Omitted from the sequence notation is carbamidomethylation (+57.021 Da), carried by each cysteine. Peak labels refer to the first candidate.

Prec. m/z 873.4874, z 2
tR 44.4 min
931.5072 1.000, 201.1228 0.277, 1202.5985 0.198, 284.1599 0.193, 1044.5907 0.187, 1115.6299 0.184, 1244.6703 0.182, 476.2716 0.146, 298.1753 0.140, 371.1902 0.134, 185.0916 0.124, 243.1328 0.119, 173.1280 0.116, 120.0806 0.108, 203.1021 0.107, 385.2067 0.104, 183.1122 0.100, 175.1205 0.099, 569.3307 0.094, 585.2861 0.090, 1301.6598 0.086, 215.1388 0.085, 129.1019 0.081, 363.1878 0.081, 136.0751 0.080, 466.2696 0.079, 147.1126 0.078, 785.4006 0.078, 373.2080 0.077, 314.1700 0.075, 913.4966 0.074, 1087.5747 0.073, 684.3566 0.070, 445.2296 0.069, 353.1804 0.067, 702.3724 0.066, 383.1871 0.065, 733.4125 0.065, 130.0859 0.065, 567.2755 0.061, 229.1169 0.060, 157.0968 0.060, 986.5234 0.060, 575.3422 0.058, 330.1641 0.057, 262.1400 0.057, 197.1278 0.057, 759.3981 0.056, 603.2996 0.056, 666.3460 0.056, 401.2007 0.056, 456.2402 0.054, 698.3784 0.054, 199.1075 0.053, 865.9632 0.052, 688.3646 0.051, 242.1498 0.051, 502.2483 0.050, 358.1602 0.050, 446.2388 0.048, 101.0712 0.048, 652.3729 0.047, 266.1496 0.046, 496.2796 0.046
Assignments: {"147.11": "y1 +K", "262.14": "y2 +D", "363.19": "y3 +T", "476.27": "y4 +L", "575.34": "y5 +V", "733.41": "y7 +GT", "931.51": "y9 +PT", "1044.59": "y10 +L", "1115.63": "y11 +A", "1244.67": "y12 +E", "201.12": "b2 +VT", "702.37": "b7", "129.10": "y1-H2O", "130.09": "y1-NH3", "913.50": "y9-H2O", "183.11": "b2-H2O", "284.16": "b3-H2O", "371.19": "b4-H2O", "684.36": "b7-H2O", "173.13": "a2", "185.09": "internal-TT-H2O", "197.13": "internal-LT-H2O", "199.11": "internal-PT", "203.10": "internal-TT", "215.14": "internal-LT", "243.13": "internal-LE", "314.17": "internal-LEA", "330.16": "internal-SLE", "401.20": "internal-SLEA", "569.33": "internal-PTGTVL"}
Peptide: VTTSLEALPTGTVLTDK 90%
Monoisotopic mass: 1744.9458 Da; Explained intensity: 63%; Cleavages seen: 11 of 16; Protein's organism: Homo sapiens; Order not shown by the fragments: V1-T2, T3-L5, P9-T10, G11-T12

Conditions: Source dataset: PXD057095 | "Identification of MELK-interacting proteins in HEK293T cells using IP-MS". Taxon: Homo sapiens. Sample details: strain: HEK293T; material: cell lysate; extract: anti-FLAG immunoprecipitate, 3×FLAG peptide eluate; time: 48 h after transfection. The peptides result from digestion with trypsin. Data were collected with HCD fragmentation on Q Exactive HF.